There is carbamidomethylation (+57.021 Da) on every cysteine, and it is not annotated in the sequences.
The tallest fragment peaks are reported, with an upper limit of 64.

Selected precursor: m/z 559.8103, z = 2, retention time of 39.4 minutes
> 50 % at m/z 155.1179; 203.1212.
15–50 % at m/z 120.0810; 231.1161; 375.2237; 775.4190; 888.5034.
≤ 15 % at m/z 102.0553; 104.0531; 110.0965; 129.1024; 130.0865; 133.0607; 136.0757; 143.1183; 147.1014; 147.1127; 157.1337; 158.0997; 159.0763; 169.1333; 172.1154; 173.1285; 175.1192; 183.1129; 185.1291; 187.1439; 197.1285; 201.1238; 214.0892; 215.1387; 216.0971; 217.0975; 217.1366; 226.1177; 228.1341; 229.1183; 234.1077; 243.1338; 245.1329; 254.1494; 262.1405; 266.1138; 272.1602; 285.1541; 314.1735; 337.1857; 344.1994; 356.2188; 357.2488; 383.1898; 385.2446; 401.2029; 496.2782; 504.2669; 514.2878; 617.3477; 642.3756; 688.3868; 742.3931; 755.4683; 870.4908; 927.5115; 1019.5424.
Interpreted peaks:
- y1 +K, 147.1127
- y2 +D, 262.1405
- y3 +I, 375.2237
- y4 +E, 504.2669
- y5 +L, 617.3477
- y6 +A, 688.3868
- y7 +S, 775.4190
- y8 +L, 888.5034
- y9 +M, 1019.5424
- b2 +VM, 231.1161
- b3 +L, 344.1994
- y1-H2O, 129.1024
- y1-NH3, 130.0865
- y8-H2O, 870.4908
- a2, 203.1212
- internal-AL-CO, 157.1337
- internal-SA, 159.0763
- internal-LS-CO, 173.1285
- internal-LS-H2O, 183.1129
- internal-AL, 185.1291
- internal-LS, 201.1238
- internal-LE-CO, 215.1387
- internal-ML-CO, 217.1366
- internal-ID, 229.1183
- internal-LE, 243.1338
- internal-ML, 245.1329
- internal-LSA-H2O, 254.1494
- internal-LSA, 272.1602
- internal-ALE, 314.1735
- internal-LEI, 356.2188
- internal-LSAL, 385.2446
- internal-SALE, 401.2029
- immonium E, 102.0553
- immonium M, 104.0531
Peptide: VMLSALEIDK (99%)
Modified residues: none | Formula: C49H87N11O16S | Error: +0.7 ppm | Intensity explained: 67% | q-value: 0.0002 | Precursor neutral mass: 1117.606 Da | Cleavage: one end was not made by the enzyme | Order not shown by the fragments: none

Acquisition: Enzymatic digestion was performed using trypsin. Tandem mass spectra were obtained on Q Exactive HF by means of HCD fragmentation.